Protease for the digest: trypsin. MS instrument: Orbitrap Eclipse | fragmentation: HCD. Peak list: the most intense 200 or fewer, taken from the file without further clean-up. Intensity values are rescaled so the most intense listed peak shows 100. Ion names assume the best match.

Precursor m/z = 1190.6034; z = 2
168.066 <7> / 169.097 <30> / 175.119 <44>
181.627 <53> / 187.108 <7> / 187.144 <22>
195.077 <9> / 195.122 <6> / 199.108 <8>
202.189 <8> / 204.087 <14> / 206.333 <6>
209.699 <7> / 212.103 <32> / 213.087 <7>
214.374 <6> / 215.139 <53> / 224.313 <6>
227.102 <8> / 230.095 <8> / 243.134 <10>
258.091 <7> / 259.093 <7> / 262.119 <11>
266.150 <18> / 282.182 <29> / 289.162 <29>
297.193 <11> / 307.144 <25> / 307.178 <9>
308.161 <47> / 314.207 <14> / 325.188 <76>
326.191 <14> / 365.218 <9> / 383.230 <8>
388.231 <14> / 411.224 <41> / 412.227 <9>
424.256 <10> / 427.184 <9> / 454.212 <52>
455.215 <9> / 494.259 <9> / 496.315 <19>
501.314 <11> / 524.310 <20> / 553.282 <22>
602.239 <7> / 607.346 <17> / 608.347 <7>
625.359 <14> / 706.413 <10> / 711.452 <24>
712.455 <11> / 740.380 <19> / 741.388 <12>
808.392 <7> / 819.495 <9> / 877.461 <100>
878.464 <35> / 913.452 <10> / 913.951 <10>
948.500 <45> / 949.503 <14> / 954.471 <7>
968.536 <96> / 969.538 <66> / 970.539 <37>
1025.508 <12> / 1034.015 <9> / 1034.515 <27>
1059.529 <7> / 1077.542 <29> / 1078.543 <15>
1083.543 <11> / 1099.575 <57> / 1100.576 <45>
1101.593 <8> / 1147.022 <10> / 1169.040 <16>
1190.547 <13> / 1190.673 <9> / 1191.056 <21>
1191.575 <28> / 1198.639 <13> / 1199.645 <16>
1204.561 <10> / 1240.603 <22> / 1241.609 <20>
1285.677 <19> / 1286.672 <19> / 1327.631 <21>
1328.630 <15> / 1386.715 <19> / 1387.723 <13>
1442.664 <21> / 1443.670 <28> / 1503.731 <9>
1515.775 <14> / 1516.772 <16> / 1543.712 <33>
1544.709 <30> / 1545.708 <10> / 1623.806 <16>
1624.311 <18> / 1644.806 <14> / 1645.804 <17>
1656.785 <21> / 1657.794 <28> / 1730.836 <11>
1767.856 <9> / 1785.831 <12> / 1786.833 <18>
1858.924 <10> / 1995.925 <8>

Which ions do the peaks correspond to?
187.144 a_2 | 215.139 b_2 | 282.182 int. PAL | 307.144 y_2 | 314.207 b_3 | 325.188 int. PNI | 326.191 int. PNI isotope | 411.224 int. PALE | 412.227 int. PALE isotope | 424.256 int. PNIV | 454.212 y_3 | 455.215 y_3 isotope | 524.310 int. PALEL | 553.282 y_4 | 625.359 int. PALELT | 706.413 b_7-18 | 819.495 b_8-18 | 877.461 y_7 | 878.464 y_7 isotope | 948.500 y_8 | 949.503 y_8 isotope | 1034.015 y_18^2 | 1059.529 y_9-18 | 1077.542 y_9 | 1078.543 y_9 isotope | 1083.543 y_19^2 | 1240.603 y_10 | 1241.609 y_10 isotope | 1285.677 b_12-18 | 1286.672 b_12-18 isotope | 1327.631 y_11 | 1328.630 y_11 isotope | 1442.664 y_12 | 1443.670 y_12 isotope | 1543.712 y_13 | 1544.709 y_13 isotope | 1545.708 y_13 2nd isotope | 1656.785 y_14 | 1657.794 y_14 isotope | 1785.831 y_15 | 1786.833 y_15 isotope

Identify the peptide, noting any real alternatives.
TLVPALELTDSYEAPNIVFC[+57.0215]K
Confidence: fairly high, 90%

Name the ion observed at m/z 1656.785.
The peak at m/z 1656.785 belongs to y_14, i.e. the last 14 residues (LTDSYEAPNIVFCK), charge 1+.

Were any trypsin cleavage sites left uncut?
Missed sites: 0.